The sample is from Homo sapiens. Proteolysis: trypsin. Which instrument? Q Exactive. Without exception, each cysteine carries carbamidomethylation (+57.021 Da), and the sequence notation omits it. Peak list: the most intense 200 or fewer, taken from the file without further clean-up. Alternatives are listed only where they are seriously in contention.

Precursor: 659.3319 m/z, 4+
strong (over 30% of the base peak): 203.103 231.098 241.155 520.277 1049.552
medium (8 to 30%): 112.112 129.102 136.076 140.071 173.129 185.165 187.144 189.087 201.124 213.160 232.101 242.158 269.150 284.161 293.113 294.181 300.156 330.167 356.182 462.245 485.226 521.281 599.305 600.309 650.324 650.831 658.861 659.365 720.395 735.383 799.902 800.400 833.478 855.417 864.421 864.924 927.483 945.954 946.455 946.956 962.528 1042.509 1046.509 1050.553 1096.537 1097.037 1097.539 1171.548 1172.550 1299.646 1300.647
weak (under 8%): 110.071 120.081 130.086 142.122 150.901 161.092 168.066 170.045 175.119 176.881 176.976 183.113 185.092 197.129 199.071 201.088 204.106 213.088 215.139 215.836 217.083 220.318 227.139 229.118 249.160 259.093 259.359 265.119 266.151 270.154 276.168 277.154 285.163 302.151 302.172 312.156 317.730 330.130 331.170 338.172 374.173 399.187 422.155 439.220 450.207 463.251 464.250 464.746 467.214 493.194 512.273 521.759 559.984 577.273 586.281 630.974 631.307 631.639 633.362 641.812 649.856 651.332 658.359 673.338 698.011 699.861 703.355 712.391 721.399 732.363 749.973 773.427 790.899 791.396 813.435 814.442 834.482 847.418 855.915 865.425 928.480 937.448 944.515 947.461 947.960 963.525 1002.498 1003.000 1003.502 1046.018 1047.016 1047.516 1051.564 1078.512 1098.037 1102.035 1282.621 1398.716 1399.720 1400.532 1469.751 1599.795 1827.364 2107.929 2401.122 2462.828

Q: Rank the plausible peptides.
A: TEVLTSLYEEAVKEDNTIHWTR
Conf.: firm, 99%

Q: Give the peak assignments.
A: 175.12 (y1) | 276.17 (y2) | 462.25 (y3) | 599.31 (y4) | 300.16 (y4²⁺) | 712.39 (y5) | 813.44 (y6) | 927.48 (y7) | 1042.51 (y8) | 521.76 (y8²⁺) | 1171.55 (y9) | 586.28 (y9²⁺) | 1299.65 (y10) | 650.32 (y10²⁺) | 1398.72 (y11) | 699.86 (y11²⁺) | 1469.75 (y12) | 735.38 (y12²⁺) | 799.90 (y13²⁺) | 864.42 (y14²⁺) | 945.95 (y15²⁺) | 630.97 (y15³⁺) | 1002.50 (y16²⁺) | 1046.02 (y17²⁺) | 1096.54 (y18²⁺) | 231.10 (b2) | 330.17 (b3) | 577.27 (y9-H2O²⁺) | 1282.62 (y10-NH3) | 641.81 (y10-NH3²⁺) | 790.90 (y13-H2O²⁺) | 791.40 (y13-NH3²⁺) | 855.42 (y14-H2O²⁺) | 937.45 (y15-NH3²⁺) | 213.09 (b2-H2O) | 312.16 (b3-H2O) | 203.10 (a2) | 302.17 (a3) | 161.09 (int(TS-CO)) | 173.13 (int(SL-CO)) | 183.11 (int(SL-H2O)) | 185.17 (int(VL-CO)) | 187.14 (int(LT-CO)) | 189.09 (int(TS)) | 197.13 (int(LT-H2O)) | 201.09 (int(EA)) | 201.12 (int(SL)) | 213.16 (int(VL)) | 215.14 (int(LT)) | 229.12 (int(EV)) | 249.16 (int(LY-CO)) | 259.09 (int(EE)) | 265.12 (int(YE-CO)) | 277.15 (int(LY)) | 293.11 (int(YE)) | 330.13 (int(EEA)) | 422.16 (int(YEE)) | 493.19 (int(YEEA)) | 110.07 (imm(H)) | 136.08 (imm(Y)) | 204.11 (a2 isotope) | 232.10 (b2 isotope) | 331.17 (b3 isotope) | 463.25 (y3 isotope) | 600.31 (y4 isotope) | 631.31 (y15³⁺ isotope) | 631.64 (y15³⁺ 2nd isotope) | 650.83 (y10²⁺ isotope) | 651.33 (y10²⁺ 2nd isotope) | 800.40 (y13²⁺ isotope) | 814.44 (y6 isotope) | 855.92 (y14-H2O²⁺ isotope) | 864.92 (y14²⁺ isotope) | 865.43 (y14²⁺ 2nd isotope) | 928.48 (y7 isotope) | 946.46 (y15²⁺ isotope) | 946.96 (y15²⁺ 2nd isotope) | 947.46 (y15²⁺ 3rd isotope) | 1003.00 (y16²⁺ isotope) | 1003.50 (y16²⁺ 2nd isotope) | 1097.04 (y18²⁺ isotope) | 1097.54 (y18²⁺ 2nd isotope) | 1098.04 (y18²⁺ 3rd isotope) | 1172.55 (y9 isotope) | 1300.65 (y10 isotope) | 1399.72 (y11 isotope)

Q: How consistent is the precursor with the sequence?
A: Against the calculated m/z of 659.3316, the error is +0.4 ppm.

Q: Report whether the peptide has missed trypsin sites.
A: Yes, 1: after K13.

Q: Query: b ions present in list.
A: b2 and b3.

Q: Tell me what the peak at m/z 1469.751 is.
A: What appears at m/z 1469.751 is y12, namely the last 12 residues (AVKEDNTIHWTR), charge 1+.